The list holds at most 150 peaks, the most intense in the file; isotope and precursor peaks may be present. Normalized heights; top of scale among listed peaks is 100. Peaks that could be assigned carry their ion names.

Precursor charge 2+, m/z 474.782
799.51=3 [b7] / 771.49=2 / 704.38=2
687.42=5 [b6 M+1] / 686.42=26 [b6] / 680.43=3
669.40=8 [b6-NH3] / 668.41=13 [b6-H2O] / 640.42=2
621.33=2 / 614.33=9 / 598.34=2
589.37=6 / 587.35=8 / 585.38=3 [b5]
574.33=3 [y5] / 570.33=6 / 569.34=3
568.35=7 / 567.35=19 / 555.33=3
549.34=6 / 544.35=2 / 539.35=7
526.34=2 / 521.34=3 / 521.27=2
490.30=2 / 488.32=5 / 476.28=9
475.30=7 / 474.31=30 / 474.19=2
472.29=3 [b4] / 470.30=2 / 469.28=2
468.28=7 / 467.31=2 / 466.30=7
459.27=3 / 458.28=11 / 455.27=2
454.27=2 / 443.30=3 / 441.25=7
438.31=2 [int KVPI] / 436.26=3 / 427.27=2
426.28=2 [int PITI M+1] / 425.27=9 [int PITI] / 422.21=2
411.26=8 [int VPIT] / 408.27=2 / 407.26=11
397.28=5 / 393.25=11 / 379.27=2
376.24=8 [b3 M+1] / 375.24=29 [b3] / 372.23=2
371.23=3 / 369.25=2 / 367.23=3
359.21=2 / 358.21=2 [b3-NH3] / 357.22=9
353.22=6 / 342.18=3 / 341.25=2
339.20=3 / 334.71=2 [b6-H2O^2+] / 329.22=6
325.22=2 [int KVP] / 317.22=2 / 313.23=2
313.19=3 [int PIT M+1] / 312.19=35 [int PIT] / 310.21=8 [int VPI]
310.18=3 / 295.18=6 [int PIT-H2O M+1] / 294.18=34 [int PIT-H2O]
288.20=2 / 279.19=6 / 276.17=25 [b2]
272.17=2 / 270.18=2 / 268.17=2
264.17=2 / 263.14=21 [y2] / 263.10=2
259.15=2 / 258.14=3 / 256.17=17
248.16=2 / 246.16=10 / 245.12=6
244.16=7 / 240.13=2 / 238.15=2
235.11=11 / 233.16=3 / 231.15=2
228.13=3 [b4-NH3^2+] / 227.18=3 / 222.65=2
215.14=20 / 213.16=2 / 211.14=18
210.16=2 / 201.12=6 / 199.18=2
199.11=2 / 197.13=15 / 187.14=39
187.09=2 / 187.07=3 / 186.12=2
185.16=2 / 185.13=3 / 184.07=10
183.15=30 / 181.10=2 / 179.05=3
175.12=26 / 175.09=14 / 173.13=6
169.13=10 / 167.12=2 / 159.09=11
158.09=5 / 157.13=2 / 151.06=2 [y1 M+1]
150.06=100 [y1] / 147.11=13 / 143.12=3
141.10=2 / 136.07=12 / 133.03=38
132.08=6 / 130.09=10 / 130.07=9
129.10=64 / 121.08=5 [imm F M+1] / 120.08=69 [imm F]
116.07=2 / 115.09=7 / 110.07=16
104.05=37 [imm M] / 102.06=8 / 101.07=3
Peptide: FKVPITIM
Match probability: 0.98
Cleavages seen: 6 of 7
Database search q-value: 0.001
Source protein: Pyruvate decarboxylase (cfp, P33287)
Position in protein: 460-467
Species: Neurospora crassa
Neutral mass: 947.549 Da
Order not shown by the fragments: F1-K2

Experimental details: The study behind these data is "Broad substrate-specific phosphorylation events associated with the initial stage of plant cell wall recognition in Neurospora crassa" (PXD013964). The sample analysed here came from Neurospora crassa. The sample: strain: FGSC 2489; genotype: wild type; medium: Vogel's salts, pre-grown on 2% sucrose; treatment: glucomannodextrins; dose: 2 mM; time: 2 minute. The protein sample was treated with trypsin for digestion. The instrument was Q Exactive.